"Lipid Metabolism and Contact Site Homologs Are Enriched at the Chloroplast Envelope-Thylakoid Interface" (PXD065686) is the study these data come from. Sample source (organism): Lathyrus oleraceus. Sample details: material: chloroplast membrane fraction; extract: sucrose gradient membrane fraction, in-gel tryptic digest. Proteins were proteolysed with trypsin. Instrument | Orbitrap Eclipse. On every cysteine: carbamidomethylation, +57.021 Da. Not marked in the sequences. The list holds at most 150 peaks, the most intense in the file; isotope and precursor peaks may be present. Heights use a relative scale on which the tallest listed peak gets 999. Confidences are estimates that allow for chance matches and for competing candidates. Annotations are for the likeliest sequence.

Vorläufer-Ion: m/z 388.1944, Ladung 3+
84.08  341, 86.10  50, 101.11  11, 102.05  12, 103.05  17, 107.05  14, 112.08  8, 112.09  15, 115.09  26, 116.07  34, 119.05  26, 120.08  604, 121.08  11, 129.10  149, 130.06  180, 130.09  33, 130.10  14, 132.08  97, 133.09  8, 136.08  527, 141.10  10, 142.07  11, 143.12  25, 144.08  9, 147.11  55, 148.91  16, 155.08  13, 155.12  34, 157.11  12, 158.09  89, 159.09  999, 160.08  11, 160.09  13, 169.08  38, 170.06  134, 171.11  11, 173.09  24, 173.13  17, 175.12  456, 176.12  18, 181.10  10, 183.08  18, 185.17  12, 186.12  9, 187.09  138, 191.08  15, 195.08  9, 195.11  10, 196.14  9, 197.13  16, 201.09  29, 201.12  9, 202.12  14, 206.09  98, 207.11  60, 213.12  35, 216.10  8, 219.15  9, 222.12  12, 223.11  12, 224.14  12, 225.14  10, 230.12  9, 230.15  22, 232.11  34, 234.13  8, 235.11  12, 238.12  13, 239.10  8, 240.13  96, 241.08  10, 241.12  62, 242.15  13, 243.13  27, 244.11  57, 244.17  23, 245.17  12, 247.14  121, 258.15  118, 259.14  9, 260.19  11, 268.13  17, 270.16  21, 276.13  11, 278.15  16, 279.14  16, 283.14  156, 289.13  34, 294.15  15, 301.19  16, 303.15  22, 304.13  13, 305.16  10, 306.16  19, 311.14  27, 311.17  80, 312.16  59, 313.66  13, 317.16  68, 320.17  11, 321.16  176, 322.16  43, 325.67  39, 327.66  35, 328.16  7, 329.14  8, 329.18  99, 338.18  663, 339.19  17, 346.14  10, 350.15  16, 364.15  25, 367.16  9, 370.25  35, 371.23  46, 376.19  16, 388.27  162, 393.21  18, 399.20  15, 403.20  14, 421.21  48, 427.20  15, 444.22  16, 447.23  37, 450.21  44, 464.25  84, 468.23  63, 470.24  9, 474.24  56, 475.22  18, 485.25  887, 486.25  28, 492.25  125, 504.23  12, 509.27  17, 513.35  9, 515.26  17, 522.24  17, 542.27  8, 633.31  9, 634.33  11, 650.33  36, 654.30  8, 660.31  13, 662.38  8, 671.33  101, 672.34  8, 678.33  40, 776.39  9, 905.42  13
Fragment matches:
y1 175.12
y2 338.18
y3 485.25
y3^2+ 243.13
y4 671.33
b2 258.15
b3 329.18
b4 492.25
b5 678.33
y1-H2O 157.11
y1-NH3 158.09
y2-H2O 320.17
y2-NH3 321.16
y3-NH3 468.23
y4-NH3 654.30
y4-NH3^2+ 327.66
b2-H2O 240.13
b2-NH3 241.12
b3-H2O 311.17
b3-NH3 312.16
b4-H2O 474.24
b4-NH3 475.22
b5-H2O 660.31
a1 101.11
a2 230.15
a3 301.19
a4 464.25
a5 650.33
int(EA-CO) 173.09
int(EA-H2O) 183.08
int(EA) 201.09
int(AY-CO) 207.11
int(AY) 235.11
int(FY-CO) 283.14
int(FY) 311.14
int(YW-CO) 322.16
int(EAY-H2O) 346.14
int(YW) 350.15
int(EAY) 364.15
immonium K-NH3 84.08
immonium E 102.05
immonium R-NH3 112.09
immonium F 120.08
immonium Y 136.08
immonium W 159.09
immonium F isotope 121.08
immonium W isotope 160.09
y1 isotope 176.12
y2 isotope 339.19
y3 isotope 486.25
y4 isotope 672.34
Proposed peptide: KEAYWFYR - very high, 99%
Bond coverage: 6 of 7 | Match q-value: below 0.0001 | Observed mass: 1161.561 Da | Order not fixed by the main ion series: K1-E2